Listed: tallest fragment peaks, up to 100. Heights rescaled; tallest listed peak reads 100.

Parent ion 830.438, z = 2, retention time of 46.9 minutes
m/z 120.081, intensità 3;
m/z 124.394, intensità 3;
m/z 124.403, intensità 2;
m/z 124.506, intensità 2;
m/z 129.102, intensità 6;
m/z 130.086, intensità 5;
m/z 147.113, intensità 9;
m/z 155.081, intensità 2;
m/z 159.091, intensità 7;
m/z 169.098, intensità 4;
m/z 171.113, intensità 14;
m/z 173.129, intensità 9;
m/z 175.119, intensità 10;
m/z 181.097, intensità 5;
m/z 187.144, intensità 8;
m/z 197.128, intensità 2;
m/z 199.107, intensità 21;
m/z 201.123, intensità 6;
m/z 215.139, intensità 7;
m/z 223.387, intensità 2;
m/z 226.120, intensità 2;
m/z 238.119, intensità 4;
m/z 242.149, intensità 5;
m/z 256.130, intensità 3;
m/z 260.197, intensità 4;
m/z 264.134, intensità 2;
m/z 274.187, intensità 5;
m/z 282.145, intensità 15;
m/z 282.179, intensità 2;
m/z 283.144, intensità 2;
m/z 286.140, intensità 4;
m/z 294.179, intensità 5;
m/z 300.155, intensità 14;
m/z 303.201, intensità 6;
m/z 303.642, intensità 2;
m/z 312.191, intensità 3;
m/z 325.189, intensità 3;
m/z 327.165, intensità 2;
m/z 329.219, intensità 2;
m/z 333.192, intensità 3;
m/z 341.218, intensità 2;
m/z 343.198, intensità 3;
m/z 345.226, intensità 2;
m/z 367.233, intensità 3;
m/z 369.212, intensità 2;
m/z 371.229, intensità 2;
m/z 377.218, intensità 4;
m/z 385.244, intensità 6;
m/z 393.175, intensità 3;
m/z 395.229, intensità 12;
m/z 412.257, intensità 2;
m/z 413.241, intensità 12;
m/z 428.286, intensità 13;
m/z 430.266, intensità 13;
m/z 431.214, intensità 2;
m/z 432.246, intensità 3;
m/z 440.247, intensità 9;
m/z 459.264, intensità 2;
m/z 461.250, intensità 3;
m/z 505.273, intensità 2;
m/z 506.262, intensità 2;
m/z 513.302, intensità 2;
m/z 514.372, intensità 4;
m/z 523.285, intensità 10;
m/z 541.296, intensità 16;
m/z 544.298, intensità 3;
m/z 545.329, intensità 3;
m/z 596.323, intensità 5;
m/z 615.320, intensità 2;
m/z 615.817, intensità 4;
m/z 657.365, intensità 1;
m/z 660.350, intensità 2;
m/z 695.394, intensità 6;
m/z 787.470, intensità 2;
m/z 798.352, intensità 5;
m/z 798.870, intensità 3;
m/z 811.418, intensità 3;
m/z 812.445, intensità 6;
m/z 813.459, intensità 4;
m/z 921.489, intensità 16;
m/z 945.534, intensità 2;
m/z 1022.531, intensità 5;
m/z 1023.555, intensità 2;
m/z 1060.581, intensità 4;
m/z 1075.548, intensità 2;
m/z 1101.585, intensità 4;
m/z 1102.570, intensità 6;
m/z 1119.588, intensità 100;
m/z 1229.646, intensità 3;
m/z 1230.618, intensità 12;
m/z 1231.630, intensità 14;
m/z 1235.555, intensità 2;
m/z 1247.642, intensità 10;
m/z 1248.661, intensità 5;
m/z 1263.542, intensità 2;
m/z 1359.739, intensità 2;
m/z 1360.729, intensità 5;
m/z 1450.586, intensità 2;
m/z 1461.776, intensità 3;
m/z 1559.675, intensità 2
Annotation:
ion	m/z
y1	175.119
y3	345.226
y4	459.264
y5	596.323
y6	695.394
y8	921.489
y8²⁺	461.250
y9	1022.531
y10	1119.588
y11	1247.642
y12	1360.729
y13	1461.776
b2	199.107
b3	300.155
b4	413.241
b5	541.296
y10-H2O	1101.585
y10-NH3	1102.570
y11-H2O	1229.646
y11-NH3	1230.618
y11-H2O²⁺	615.320
y11-NH3²⁺	615.817
b2-H2O	181.097
b3-H2O	282.145
b4-H2O	395.229
b5-H2O	523.285
a2	171.113
a4	385.244
a5	513.302
internal TL-CO	187.144
internal TL-H2O	197.128
internal TL	215.139
internal QP	226.120
internal LQ	242.149
internal PTL-H2O	294.179
internal PTL	312.191
internal TLQ-H2O	325.189
internal QPT	327.165
internal TLQ	343.198
internal PTLQ	440.247
y11-NH3 M+1	1231.630
Matches:
- TPTLQPTPEVHNGLR | strong
Modifications: none
Molecular formula: C72H118N22O23
Monoisotopic mass: 1658.8740 Da
Intensity explained: 65%
Cleavages seen: 11 of 14

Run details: Species in the dataset: Caenorhabditis elegans and Homo sapiens. Proteins were cut into peptides with trypsin. Fragmentation was carried out by HCD, with Q Exactive HF as the instrument.